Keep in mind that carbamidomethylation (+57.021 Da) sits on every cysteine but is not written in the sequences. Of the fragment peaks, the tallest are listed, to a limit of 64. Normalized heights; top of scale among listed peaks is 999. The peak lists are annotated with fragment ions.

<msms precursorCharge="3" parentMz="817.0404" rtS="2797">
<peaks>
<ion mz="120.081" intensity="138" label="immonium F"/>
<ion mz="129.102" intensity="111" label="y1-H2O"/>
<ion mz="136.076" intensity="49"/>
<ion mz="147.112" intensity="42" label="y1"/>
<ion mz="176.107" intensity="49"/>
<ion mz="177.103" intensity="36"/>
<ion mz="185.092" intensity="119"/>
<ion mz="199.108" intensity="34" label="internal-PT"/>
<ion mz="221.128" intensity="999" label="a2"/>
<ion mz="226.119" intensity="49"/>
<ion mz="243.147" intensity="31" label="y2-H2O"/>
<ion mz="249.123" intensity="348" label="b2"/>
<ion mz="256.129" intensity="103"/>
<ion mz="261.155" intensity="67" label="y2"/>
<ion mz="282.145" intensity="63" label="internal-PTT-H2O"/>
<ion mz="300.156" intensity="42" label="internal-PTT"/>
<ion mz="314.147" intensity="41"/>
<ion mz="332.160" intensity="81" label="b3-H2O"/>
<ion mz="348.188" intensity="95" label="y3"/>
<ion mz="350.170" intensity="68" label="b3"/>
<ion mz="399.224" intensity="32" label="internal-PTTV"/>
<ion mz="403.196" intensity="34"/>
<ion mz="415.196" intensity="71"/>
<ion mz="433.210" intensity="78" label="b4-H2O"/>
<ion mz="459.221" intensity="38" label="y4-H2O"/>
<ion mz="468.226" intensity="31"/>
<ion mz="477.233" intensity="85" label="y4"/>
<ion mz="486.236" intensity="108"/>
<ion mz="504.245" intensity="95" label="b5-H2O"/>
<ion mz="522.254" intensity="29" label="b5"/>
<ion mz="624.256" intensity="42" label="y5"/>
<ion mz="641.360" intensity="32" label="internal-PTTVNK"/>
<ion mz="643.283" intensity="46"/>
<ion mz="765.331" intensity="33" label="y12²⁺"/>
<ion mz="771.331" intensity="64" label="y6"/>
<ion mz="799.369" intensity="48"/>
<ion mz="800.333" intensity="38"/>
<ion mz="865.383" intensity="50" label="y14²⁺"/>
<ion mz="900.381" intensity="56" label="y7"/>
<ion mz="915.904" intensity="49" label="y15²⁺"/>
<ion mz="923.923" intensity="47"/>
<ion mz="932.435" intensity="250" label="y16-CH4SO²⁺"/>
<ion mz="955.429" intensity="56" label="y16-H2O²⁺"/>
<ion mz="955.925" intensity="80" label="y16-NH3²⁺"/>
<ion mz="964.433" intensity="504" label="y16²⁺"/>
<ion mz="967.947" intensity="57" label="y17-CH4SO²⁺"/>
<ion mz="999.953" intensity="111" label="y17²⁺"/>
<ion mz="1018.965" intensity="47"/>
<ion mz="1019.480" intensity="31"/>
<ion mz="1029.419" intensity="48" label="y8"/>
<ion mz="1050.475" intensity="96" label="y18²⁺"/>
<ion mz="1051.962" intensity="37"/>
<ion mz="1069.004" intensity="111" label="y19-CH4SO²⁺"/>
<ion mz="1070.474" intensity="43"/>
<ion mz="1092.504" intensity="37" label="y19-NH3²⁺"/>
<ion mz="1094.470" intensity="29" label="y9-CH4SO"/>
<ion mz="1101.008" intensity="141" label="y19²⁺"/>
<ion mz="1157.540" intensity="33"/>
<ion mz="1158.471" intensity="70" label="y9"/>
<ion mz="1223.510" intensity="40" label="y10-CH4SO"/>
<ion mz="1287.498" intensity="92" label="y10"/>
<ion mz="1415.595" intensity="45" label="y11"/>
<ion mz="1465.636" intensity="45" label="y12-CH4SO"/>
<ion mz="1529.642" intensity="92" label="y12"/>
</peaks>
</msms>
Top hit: TFTTAPTTVNKEEEEFM[Oxidation]ESNK, probability 99%
Modifications: oxidation on M17; Formula: C104H161N25O41S; Monoisotopic mass: 2448.1003 Da; Precursor error: -0.4 ppm; Share of listed intensity explained: 82%; Backbone bonds with an ion: 18 of 20; Protein: Hephaestin (cp, A0A8C4EIT7); Residues: 585-605; Species: Dicentrarchus labrax; Precursor neutral mass: 2448.099 Da

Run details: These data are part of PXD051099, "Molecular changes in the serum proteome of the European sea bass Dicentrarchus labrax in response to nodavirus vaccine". Sample species: Dicentrarchus labrax. Experimental condition: material: blood serum. The enzyme used for digestion was trypsin. The measurements were made on Orbitrap Exploris 480.